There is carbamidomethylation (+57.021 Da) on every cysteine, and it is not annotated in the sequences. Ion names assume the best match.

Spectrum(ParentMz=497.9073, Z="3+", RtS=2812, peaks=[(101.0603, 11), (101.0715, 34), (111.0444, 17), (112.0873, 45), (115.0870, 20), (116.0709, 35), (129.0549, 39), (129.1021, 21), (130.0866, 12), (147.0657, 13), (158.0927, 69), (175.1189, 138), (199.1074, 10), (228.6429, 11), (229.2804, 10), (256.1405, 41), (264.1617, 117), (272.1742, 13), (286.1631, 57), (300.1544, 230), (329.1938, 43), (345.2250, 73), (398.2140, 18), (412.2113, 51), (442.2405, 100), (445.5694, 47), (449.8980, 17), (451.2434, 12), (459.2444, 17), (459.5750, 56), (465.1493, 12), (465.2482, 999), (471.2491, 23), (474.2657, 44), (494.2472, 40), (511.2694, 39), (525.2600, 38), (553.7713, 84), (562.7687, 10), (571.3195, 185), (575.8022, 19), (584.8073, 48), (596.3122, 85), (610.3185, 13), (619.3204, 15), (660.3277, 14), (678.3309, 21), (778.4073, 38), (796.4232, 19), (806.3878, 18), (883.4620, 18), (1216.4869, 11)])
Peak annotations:
101.0715,immonium Q
112.0873,immonium R-NH3
158.0927,y1-NH3
175.1189,y1
256.1405,b4-H3PO4++
286.1631,y5++
300.1544,EGL internal
345.2250,y3
412.2113,b7-H3PO4++
442.2405,y11+++
465.2482,parent-H3PO4+++
474.2657,y4
511.2694,b4-H3PO4
525.2600,b9-H3PO4++
553.7713,b10-H3PO4++
571.3195,y5
575.8022,y10-H2O++
584.8073,y10++
610.3185,b11-H3PO4++
883.4620,y8
ID: S(ph)RERPSQPEGLR - confident
PTMs: phosphorylation on S1
Calculated monoisotopic mass: 1490.6991 Da
Intensity explained: 73%
Backbone bonds with an ion: 7 of 11
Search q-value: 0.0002
Source protein: Eukaryotic translation initiation factor 4 gamma 1 (EIF4G1, Q04637)
Order not shown by the fragments: E3-R4, P5-Q7, G10-L11

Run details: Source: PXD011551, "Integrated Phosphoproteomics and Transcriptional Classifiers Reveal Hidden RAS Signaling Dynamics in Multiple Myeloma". Sample origin: Homo sapiens. Conditions of this sample: health: multiple myeloma; strain: MM.1S; extract: phosphopeptide enrichment (Fe3+-IMAC). The protein sample was treated with trypsin for digestion. Run on Q Exactive Plus, fragmented with HCD.